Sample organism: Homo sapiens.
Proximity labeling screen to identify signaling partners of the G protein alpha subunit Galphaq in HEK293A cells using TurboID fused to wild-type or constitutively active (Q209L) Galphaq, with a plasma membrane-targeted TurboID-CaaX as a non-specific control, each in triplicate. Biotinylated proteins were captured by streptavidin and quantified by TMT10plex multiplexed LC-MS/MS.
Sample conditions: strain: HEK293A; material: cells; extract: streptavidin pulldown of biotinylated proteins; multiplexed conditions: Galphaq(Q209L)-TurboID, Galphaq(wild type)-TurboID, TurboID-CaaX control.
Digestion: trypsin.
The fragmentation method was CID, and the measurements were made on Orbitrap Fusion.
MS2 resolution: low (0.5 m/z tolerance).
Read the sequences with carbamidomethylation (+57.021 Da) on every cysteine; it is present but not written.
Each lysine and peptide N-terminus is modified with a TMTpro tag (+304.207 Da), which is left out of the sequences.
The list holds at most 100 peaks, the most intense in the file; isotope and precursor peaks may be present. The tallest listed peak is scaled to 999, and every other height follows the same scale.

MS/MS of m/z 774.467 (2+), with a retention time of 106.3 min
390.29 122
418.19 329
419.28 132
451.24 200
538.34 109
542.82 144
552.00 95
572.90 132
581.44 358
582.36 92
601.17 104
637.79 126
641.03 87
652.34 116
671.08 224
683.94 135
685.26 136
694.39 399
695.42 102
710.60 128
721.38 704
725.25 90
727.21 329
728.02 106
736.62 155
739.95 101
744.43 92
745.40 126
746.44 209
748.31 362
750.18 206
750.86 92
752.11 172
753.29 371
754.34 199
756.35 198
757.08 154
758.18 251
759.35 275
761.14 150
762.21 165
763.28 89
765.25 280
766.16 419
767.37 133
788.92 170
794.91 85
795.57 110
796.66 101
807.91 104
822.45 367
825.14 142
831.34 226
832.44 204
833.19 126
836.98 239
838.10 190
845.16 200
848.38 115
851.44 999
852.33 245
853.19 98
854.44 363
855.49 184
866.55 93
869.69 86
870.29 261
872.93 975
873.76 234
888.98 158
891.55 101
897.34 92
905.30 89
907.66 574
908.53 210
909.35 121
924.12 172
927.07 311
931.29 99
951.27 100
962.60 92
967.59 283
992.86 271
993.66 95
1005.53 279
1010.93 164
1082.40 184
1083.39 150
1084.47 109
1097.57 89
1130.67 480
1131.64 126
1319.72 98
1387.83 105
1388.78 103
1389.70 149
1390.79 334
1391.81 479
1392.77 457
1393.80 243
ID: LYLTTNSK
Probability: 99%
Modified residues: only the fixed ones
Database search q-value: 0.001
Protein match: YEATS domain-containing protein 2 (YEATS2, Q9ULM3)
Location: 759-766
Taxon: Homo sapiens
Assigned peaks:
m/z 390.29: a1
m/z 418.19: b1
m/z 451.24: y1
m/z 538.34: y2
m/z 581.44: b2
m/z 582.36: b2 13C
m/z 652.34: y3
m/z 694.39: b3
m/z 695.42: b3 13C
m/z 753.29: y4
m/z 754.34: y4 13C
m/z 795.57: b4
m/z 854.44: y5
m/z 855.49: y5 13C
m/z 967.59: y6
m/z 1097.57: b7
m/z 1130.67: y7
m/z 1131.64: y7 13C